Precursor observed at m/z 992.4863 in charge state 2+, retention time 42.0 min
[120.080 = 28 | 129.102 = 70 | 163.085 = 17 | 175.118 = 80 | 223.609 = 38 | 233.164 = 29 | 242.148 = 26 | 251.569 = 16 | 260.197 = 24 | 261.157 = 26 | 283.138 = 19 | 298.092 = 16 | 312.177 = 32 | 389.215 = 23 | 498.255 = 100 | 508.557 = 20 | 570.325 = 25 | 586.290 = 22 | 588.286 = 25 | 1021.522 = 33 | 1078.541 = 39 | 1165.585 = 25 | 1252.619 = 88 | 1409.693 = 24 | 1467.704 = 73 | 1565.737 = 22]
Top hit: FLQQSQSSGPGQAAVWHR (0.99)
Mods: none
Chemical formula: C87H130N28O26
Explained intensity: 68%
Cleavages seen: 10 of 17
From protein: 26S proteasome non-ATPase regulatory subunit 13 (Psmd13, Q9WVJ2)
Location: 7-24
Precursor neutral mass: 1982.958 Da
Stretches of unproven order: F1-L2, S5-Q6, P10-V15
Fragment ions: F immonium = 120.08, y1 = 175.12, a2 = 233.16, int. LQ = 242.15, b2 = 261.16, int. PGQ = 283.14, y2 = 312.18, b3 = 389.22, y3 = 498.26, b5-H2O = 586.29, y9 = 1021.52, y10 = 1078.54, y11 = 1165.59, y12 = 1252.62, y14 = 1467.70

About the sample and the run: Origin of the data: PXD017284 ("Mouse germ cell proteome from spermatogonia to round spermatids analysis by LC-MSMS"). Sample: Mus musculus. Protease for the digest: trypsin. Tandem mass spectra were obtained on Q Exactive HF by means of HCD fragmentation.